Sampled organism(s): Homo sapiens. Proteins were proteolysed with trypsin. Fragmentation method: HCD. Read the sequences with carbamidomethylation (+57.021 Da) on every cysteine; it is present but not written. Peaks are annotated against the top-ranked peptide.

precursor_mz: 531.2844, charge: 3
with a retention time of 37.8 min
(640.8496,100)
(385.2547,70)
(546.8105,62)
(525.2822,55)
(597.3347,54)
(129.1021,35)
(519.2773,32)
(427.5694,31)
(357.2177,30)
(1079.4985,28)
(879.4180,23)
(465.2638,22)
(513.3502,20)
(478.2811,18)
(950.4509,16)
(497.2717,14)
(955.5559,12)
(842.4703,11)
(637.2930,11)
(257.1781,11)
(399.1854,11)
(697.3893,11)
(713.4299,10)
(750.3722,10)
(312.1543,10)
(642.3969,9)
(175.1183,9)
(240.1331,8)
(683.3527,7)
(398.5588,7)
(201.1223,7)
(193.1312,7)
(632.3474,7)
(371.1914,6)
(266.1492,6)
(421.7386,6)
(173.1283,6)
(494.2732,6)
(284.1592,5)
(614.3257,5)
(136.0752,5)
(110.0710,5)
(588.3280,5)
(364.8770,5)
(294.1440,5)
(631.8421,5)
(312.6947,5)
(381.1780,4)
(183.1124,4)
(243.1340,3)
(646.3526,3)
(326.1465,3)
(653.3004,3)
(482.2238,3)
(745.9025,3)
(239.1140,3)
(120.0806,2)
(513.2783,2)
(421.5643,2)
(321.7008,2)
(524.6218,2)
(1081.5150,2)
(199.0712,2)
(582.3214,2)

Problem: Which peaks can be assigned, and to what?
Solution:
- 175.1183: y1 +R
- 385.2547: y3 +PL
- 193.1312: y3^2+
- 513.3502: y4 +K
- 257.1781: y4^2+
- 642.3969: y5 +E
- 321.7008: y5^2+
- 713.4299: y6 +A
- 357.2177: y6^2+
- 842.4703: y7 +E
- 421.7386: y7^2+
- 955.5559: y8 +L
- 478.2811: y8^2+
- 546.8105: y9^2+ +H
- 597.3347: y10^2+ +T
- 640.8496: y11^2+ +S
- 427.5694: y11^3+
- 697.3893: y12^2+ +L
- 465.2638: y12^3+
- 494.2732: y13^3+ +S
- 199.0712: b2 +[Gln->pyro-Glu]-QS
- 312.1543: b3 +L
- 399.1854: b4 +S
- 637.2930: b6 +TH
- 750.3722: b7 +L
- 879.4180: b8 +E
- 950.4509: b9 +A
- 1079.4985: b10 +E
- 312.6947: y5-H2O^2+
- 588.3280: y10-H2O^2+
- 631.8421: y11-H2O^2+
- 294.1440: b3-H2O
- 381.1780: b4-H2O
- 482.2238: b5-H2O
- 284.1592: a3
- 371.1914: a4
- 525.2822: parent-H2O^3+
- 173.1283: internal SL-CO
- 183.1124: internal SL-H2O
- 201.1223: internal SL
- 239.1140: internal TH
- 243.1340: internal LE
- 326.1465: internal STH
- 110.0710: imm. H
- 632.3474: y11-H2O^2+ iso1

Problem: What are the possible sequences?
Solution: [Gln->pyro-Glu]-QSLSTHLEAEKPLR (0.99)